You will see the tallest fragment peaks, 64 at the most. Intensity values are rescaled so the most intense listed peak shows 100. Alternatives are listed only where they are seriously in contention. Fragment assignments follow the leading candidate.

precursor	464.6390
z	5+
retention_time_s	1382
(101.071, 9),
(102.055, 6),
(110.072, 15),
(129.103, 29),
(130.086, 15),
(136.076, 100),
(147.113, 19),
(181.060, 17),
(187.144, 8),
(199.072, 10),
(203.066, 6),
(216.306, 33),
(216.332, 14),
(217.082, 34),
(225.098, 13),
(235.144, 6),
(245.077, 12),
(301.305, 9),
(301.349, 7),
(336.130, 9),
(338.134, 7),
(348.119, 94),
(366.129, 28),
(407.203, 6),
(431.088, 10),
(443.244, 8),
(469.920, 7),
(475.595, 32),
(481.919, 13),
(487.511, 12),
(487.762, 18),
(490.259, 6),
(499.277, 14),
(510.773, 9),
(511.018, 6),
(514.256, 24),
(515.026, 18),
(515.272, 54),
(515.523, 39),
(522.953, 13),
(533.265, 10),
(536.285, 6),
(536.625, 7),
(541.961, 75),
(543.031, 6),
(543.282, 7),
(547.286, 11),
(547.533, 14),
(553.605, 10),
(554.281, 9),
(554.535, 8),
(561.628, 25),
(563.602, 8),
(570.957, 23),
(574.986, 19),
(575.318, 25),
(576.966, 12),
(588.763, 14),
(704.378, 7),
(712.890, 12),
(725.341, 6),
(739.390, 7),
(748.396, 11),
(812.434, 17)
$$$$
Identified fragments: 541.961 y17+++, 217.082 a2+, 475.595 y14+++, 129.103 y1-H2O+, 575.318 y18+++ 13C, 147.113 y1+, 574.986 y18+++, 812.434 y17++, 110.072 imm(H), 130.086 y1-NH3+, 499.277 y15+++, 522.953 y16+++, 245.077 b2+, 712.890 y14++, 101.071 imm(Q), 443.244 y13+++, 704.378 y14-NH3++, 102.055 imm(E)
Top candidate: DEQSHVGAAPALRGSRSPNGQGK
Match confidence: good
Alternatives: none close
Precursor error: +4.8 ppm
Matched intensity: 32%
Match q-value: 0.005
Neutral mass: 2318.159 Da
Order not shown by the fragments: D1-E2, Q3-H5, A11-G22

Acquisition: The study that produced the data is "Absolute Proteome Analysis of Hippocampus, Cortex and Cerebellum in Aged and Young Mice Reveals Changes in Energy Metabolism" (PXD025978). Source organism: Mus musculus. The sample: strain: C57BL/10J; extract: SDS lysate, MED FASP LysC and trypsin digest. Proteins were proteolysed with trypsin. The spectra come from Q Exactive HF, and fragmentation was by HCD.